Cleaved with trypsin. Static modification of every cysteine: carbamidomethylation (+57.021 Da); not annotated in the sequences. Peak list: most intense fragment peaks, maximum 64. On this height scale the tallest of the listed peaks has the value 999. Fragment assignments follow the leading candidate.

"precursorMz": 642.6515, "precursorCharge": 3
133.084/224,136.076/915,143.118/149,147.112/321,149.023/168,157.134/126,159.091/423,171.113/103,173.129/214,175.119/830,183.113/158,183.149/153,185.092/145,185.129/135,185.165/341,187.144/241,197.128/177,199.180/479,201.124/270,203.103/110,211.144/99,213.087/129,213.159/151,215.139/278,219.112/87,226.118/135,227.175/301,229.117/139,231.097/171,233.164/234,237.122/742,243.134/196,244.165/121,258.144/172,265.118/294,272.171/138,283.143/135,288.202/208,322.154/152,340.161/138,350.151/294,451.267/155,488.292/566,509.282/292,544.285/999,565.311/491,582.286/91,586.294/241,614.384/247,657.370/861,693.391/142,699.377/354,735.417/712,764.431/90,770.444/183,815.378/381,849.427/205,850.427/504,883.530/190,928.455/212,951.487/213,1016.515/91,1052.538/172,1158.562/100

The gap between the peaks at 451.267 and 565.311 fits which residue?
The difference is 114.044, which corresponds to asparagine (N), residue mass 114.043.

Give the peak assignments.
175.119 -> y1+ +R | 288.202 -> y2+ +L | 451.267 -> y3+ +Y | 565.311 -> y4+ +N | 735.417 -> y6+ +GI | 951.487 -> y8+ +TD | 1052.538 -> y9+ +T | 265.118 -> b2+ +TY | 237.122 -> a2+ | 136.076 -> imm(Y) | 159.091 -> imm(W)

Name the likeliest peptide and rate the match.
* TYYWFLTTDGINYLR - 99%
Likely co-fragmented peptide: ITGIEDADLILLIGTNPR, charge 3, m/z 642.03; its peaks: 215.139 -> b2+ | 272.171 -> y2+ | 544.285 -> y5+ | 657.370 -> y6+ | 815.378 -> b8+ | 883.530 -> y8+ | 928.455 -> b9+